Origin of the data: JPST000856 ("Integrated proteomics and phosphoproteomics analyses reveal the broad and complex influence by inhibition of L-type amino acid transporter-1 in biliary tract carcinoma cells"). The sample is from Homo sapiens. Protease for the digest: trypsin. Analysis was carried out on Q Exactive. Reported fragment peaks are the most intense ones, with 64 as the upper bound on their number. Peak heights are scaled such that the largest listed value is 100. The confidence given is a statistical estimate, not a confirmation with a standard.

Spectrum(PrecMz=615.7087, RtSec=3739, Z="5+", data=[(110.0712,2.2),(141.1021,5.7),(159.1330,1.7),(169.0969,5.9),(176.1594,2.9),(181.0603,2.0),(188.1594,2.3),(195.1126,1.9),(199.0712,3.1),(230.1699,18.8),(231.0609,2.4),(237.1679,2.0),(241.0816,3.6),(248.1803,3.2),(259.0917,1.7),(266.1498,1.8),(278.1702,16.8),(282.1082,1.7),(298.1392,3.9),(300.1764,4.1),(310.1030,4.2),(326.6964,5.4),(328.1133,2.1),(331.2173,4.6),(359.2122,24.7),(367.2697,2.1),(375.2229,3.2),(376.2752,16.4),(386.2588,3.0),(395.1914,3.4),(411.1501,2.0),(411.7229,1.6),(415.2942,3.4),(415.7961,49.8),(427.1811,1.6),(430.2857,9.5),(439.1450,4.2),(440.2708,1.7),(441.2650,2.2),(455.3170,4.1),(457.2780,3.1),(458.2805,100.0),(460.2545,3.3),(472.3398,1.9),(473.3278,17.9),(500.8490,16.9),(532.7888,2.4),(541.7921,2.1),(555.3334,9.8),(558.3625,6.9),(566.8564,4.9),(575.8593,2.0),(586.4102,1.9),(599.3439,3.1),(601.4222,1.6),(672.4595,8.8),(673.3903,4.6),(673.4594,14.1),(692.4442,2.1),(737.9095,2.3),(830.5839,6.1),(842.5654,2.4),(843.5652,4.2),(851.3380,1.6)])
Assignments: 376.2752 (y1), 367.2697 (y2++), 830.5839 (y3), 415.7961 (y3++), 472.3398 (y4++), 500.8490 (y5++), 558.3625 (y6++), 673.3903 (y8++), 737.9095 (y9++), 359.2122 (b1), 458.2805 (b2), 555.3334 (b3), 440.2708 (b2-H2O), 331.2173 (a1), 430.2857 (a2), 141.1021 (int(PA-CO)), 169.0969 (int(PA)), 195.1126 (int(PP)), 231.0609 (int(DD)), 241.0816 (int(EE-H2O)), 259.0917 (int(EE)), 266.1498 (int(PPA)), 298.1392 (int(PAE)), 395.1914 (int(PPAE)), 427.1811 (int(PAEE)), 455.3170 (int(PK(+229.16))), 460.2545 (int(PPPPA)), 230.1699 (cleaved tag)
Peptide matches: {"(+229.16)-EVPPPPAEES(+79.97)EEEDDDGLPK(+229.16)K(+229.16)": "99%"}
PTMs: a TMT 6/10/11-plex tag on the N-terminus, phosphorylation on S10, a TMT 6/10/11-plex tag on K20 and a TMT 6/10/11-plex tag on K21
Formula: C122[13C]12H212N26[15N]3O50P
Calculated mass: 3073.4989 Da
Mass error: +2.7 ppm
Matched intensity: 68%
Backbone bonds with an ion: 11 of 20
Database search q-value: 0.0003
Measured neutral mass: 3073.507 Da